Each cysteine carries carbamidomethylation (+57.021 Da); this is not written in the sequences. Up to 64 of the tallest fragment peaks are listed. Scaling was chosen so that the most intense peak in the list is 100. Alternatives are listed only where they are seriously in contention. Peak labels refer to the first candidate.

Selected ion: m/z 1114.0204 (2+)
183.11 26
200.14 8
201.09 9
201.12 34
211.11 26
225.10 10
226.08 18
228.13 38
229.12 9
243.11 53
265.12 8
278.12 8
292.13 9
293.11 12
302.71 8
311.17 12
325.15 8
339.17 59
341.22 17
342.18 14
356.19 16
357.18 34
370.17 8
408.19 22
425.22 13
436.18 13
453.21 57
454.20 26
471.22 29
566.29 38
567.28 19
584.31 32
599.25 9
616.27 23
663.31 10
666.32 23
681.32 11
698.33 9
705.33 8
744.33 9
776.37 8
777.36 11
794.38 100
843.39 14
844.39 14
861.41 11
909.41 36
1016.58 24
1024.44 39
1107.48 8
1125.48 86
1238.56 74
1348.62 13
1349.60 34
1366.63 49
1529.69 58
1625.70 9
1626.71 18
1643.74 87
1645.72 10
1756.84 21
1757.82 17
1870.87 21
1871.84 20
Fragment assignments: [(666.32, "y(5)"), (794.38, "y(6) +Q"), (909.41, "y(7) +D"), (1024.44, "y(8) +D"), (1125.48, "y(9) +T"), (1238.56, "y(10) +L"), (1366.63, "y(11) +Q"), (1529.69, "y(12) +Y"), (1643.74, "y(13) +N"), (1870.87, "y(15) +NL"), (229.12, "b(2) +EV"), (357.18, "b(3) +Q"), (471.22, "b(4) +N"), (584.31, "b(5) +L"), (861.41, "b(7) +NY"), (201.09, "y(2)-H2O"), (776.37, "y(6)-H2O"), (777.36, "y(6)-NH3"), (1107.48, "y(9)-H2O"), (1348.62, "y(11)-H2O"), (1349.60, "y(11)-NH3"), (1626.71, "y(13)-NH3"), (211.11, "b(2)-H2O"), (339.17, "b(3)-H2O"), (453.21, "b(4)-H2O"), (454.20, "b(4)-NH3"), (566.29, "b(5)-H2O"), (567.28, "b(5)-NH3"), (681.32, "b(6)-NH3"), (843.39, "b(7)-H2O"), (844.39, "b(7)-NH3"), (201.12, "a(2)"), (200.14, "int. VQ-CO"), (228.13, "int. VQ"), (243.11, "int. QN"), (265.12, "int. YE-CO"), (278.12, "int. NY"), (292.13, "int. YQ"), (293.11, "int. YE"), (342.18, "int. VQN"), (356.19, "int. QNL")]
Hits: {"EVQNLNYQLTDDQRQYEA": "almost certain, 99%"}
Modifications: none | Molecular formula: C94H143N27O36 | Precursor error: +3.3 ppm | Matched intensity: 79% | Backbone bonds with an ion: 12 of 17 | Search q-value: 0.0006 | Source protein: Intermediate filament protein ifb-1 (ifb-1, Q19289) | Residues: 365-382 | Protein's organism: Caenorhabditis elegans | Measured neutral mass: 2226.026 Da | Residues the ladder does not order: E1-V2, R14-A18

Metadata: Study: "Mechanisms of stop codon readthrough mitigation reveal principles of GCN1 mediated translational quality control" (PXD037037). Species listed for the study: Caenorhabditis elegans and Homo sapiens. The protease used was trypsin. Mass spectrometer: Q Exactive HF. Fragmentation method: HCD.